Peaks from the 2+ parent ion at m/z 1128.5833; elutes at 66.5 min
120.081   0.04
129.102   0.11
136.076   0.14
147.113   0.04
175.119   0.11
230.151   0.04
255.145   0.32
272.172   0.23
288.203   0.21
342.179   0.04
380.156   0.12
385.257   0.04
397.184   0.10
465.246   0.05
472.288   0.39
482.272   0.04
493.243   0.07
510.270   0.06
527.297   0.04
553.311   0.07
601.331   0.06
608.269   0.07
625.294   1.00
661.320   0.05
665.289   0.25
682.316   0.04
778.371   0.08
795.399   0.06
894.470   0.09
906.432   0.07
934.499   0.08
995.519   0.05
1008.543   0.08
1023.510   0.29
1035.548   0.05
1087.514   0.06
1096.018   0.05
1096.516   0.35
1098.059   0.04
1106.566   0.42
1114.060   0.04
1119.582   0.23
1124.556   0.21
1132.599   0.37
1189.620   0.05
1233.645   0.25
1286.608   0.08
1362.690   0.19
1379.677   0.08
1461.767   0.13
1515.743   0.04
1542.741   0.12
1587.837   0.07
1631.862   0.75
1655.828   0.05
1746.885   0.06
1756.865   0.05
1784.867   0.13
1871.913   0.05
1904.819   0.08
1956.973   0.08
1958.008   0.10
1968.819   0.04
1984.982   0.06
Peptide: (-17.03)-QERLDGLVETPTGYIESLPR, confident
Monoisotopic mass: 2255.1434 Da | Precursor mass error: +3.8 ppm | Protein: Nucleosome assembly protein 1-like 1 (NAP1L1, P55209) | Location: 53-72
What each peak is: imm. Y (136.076), y1 (175.119), y2-NH3 (255.145), y2 (272.172), b3-NH3 (380.156), y3 (385.257), b3 (397.184), y4 (472.288), a4 (482.272), b4-NH3 (493.243), b4 (510.270), y5 (601.331), b5-NH3 (608.269), b5 (625.294), PTGYIE internal (661.320), b6-NH3 (665.289), b6 (682.316), b7-NH3 (778.371), b7 (795.399), b8 (894.470), y8 (934.499), a9 (995.519), y18++ (1008.543), b9 (1023.510), y9 (1035.548), precursor-H2O++ (1119.582), b10 (1124.556), y10 (1132.599), y11 (1233.645), y12 (1362.690), b13 (1379.677), y13 (1461.767), b14 (1542.741), y15 (1631.862), b15 (1655.828), y16 (1746.885), a16 (1756.865), b16 (1784.867), b17 (1871.913), b18 (1984.982)

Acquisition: The sample derives from Homo sapiens. The fragments were produced by HCD.